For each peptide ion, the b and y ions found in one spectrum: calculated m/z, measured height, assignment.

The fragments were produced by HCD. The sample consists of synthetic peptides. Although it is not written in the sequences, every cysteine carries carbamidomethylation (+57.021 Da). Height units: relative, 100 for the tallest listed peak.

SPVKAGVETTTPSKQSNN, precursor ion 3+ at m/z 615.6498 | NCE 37
133.061 42 y1
185.092 93 b2
247.104 9 y2
284.160 27 b3
320.195 3 b7++
334.136 4 y3
384.716 16 b8++
387.691 47 y7++
412.255 14 b4
435.240 7 b9++
438.215 4 y8++
462.194 11 y4
483.293 20 b5
540.314 13 b6
590.289 21 y5
639.382 28 b7
677.321 24 y6
768.425 31 b8
774.374 100 y7
869.473 13 b9
875.422 10 y8
970.520 5 b10
976.469 2 y9
1071.568 3 b11

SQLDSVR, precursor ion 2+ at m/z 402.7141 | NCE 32
175.119 19 y1
216.098 41 b2
274.187 4 y2
361.219 51 y3
476.246 52 y4
589.330 100 y5
717.389 2 y6

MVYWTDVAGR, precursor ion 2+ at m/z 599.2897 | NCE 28
175.119 3 y1
231.116 52 b2
232.140 4 y2
303.178 6 y3
394.180 20 b3
402.246 12 y4
402.704 4 y7++
484.235 18 y8++
517.273 19 y5
580.259 4 b4
618.321 78 y6
804.400 67 y7
967.463 100 y8
1066.532 8 y9

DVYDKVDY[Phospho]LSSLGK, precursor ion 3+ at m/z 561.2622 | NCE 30
147.113 8 y1
204.134 20 y2
215.103 23 b2
317.218 8 y3
404.250 11 y4
491.282 22 y5
595.297 32 y10++
604.366 8 y6
621.288 5 b5
652.810 26 y11++
734.342 100 y12++
847.396 8 y7
962.423 30 y8
1061.491 26 y9
1078.413 2 b8
1189.586 2 y10